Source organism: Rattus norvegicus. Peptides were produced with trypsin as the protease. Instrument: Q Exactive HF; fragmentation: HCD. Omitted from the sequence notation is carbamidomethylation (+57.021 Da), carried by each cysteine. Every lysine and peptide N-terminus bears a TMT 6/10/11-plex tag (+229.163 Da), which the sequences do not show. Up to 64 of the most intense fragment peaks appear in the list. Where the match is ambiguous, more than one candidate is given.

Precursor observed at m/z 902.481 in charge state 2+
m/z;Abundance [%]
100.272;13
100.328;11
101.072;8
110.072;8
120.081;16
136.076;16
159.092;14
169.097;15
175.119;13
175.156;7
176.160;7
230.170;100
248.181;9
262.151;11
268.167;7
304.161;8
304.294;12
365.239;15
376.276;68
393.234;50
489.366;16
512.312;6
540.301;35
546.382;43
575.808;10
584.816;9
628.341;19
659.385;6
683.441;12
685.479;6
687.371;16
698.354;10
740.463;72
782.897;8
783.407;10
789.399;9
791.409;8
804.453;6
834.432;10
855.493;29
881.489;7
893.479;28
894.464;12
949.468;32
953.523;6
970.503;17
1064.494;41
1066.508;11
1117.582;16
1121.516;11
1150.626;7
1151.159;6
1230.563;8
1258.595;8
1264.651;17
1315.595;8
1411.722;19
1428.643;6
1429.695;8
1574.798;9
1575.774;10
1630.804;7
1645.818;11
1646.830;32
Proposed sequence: YFFFDDGHGLK
Match probability: 99%
PTMs: only the fixed ones
Molecular formula: C82[13C]8H124N16[15N]2O21
Monoisotopic mass: 1802.9398 Da
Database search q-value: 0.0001
Order not shown by the fragments: none
Ion assignments: 110.072 [imm. H], 120.081 [imm. F], 136.076 [imm. Y], 230.170 [whole tag], 365.239 [a1], 376.276 [y1], 393.234 [b1], 489.366 [y2], 512.312 [a2], 540.301 [b2], 546.382 [y3], 683.441 [y4], 687.371 [b3], 740.463 [y5], 834.432 [b4], 855.493 [y6], 893.479 [precursor-H2O^2+], 949.468 [b5], 1064.494 [b6], 1117.582 [y8], 1121.516 [b7], 1264.651 [y9], 1315.595 [b9], 1411.722 [y10]